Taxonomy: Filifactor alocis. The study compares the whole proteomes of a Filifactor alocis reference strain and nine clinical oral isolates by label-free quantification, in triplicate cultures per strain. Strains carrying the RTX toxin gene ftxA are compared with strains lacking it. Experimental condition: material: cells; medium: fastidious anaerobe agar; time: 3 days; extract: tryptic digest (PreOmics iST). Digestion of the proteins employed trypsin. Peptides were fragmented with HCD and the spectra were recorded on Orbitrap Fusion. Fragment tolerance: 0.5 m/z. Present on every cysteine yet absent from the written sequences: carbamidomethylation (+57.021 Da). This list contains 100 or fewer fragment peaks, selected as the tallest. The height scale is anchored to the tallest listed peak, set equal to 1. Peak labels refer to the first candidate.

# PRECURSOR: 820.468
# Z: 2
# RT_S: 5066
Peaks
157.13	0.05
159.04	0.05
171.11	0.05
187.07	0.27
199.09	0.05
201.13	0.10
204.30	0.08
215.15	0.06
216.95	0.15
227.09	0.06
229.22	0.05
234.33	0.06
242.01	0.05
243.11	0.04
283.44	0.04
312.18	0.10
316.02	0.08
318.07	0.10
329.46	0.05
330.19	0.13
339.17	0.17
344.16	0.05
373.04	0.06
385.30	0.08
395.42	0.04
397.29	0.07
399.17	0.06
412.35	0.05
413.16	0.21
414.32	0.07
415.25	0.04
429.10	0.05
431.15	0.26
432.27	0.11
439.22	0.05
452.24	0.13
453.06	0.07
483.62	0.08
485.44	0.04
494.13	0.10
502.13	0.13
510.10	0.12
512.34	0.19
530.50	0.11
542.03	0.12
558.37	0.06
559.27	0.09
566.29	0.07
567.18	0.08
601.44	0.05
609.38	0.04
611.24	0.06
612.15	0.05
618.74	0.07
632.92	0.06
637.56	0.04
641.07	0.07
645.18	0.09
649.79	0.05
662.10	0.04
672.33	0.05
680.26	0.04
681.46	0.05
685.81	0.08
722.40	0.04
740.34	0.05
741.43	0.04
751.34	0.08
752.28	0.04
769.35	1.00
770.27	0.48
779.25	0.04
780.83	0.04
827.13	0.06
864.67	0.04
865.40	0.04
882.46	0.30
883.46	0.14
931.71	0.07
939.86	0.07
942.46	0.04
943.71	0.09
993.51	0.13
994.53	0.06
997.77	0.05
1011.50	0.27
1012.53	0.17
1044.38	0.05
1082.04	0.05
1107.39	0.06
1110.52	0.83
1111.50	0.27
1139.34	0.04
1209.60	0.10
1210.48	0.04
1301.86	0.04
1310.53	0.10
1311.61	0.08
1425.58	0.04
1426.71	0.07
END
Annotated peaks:
m/z 769.35: y(7)
m/z 1110.52: y(10)
m/z 770.27: y(7) M+1
m/z 882.46: y(8)
m/z 1011.50: y(9)
m/z 187.07: a(2) or y(2)-NH3
m/z 1111.50: y(10) M+1
m/z 431.15: b(4) or y(4)
m/z 413.16: b(4)-H2O or y(4)-H2O
m/z 1012.53: y(9) M+1
m/z 883.46: y(8) M+1
m/z 502.13: a(5)
m/z 993.51: y(9)-H2O
m/z 330.19: b(3)
m/z 318.07: y(3)
m/z 1209.60: y(11) or b(11)
m/z 312.18: b(3)-H2O
m/z 559.27: y(5)
m/z 751.34: y(7)-H2O
m/z 215.15: b(2)
m/z 611.24: b(6)-H2O
m/z 672.33: y(6)
m/z 740.34: b(7)-H2O
m/z 865.40: y(8)-NH3
Candidate sequences: {"TIDTVVEIPIQINGK": "98%"}
Molecular formula: C73H126N18O24
Monoisotopic mass: 1638.9192 Da
Bonds covered: 9 of 14
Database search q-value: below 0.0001
Protein match: Leucine--tRNA ligase (leuS, D6GSH8)
Position in protein: 738-752
Species: Filifactor alocis